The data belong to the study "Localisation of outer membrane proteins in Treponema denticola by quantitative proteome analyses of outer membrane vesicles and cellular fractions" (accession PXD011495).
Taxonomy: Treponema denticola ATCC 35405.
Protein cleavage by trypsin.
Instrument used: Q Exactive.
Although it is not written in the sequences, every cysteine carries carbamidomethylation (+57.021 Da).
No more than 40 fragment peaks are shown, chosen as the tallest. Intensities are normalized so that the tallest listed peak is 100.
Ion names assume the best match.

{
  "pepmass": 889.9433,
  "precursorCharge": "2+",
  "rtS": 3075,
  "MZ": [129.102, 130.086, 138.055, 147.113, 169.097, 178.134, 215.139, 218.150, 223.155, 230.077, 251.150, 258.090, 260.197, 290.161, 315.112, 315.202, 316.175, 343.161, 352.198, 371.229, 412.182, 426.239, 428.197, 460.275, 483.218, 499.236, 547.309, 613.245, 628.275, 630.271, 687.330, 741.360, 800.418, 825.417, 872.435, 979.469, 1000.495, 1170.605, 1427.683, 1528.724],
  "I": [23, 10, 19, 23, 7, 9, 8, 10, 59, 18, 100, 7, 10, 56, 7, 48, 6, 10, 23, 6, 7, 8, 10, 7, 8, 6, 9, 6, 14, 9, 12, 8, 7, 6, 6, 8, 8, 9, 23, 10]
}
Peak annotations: y1 (147.113), y2 (218.150), y3 (315.202), y6 (687.330), y7 (800.418), y9 (1000.495), y11 (1170.605), y13 (1427.683), y14 (1528.724), b2 (251.150), b3 (352.198), b9 (979.469), y1-18 (129.102), y1-17 (130.086), y4-18 (426.239), a2 (223.155), internal PA (169.097), internal LT (215.139), internal PC (258.090), internal PCG (315.112), internal PCGL (428.197), internal PCGLA (499.236), internal PCGLAE (628.275)
Peptide: HLTPCGLAEINEEPAK (0.99)
Modifications: only the fixed ones; Mass error: +2.9 ppm; Matched intensity: 69%; Bonds covered: 9 of 15; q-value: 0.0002; Protein: Bifunctional purine biosynthesis protein PurH (purH, Q73LG8); Observed mass: 1777.872 Da; Stretches of unproven order: H1-L2, P4-C5, G6-L7, A8-E9, N11-E13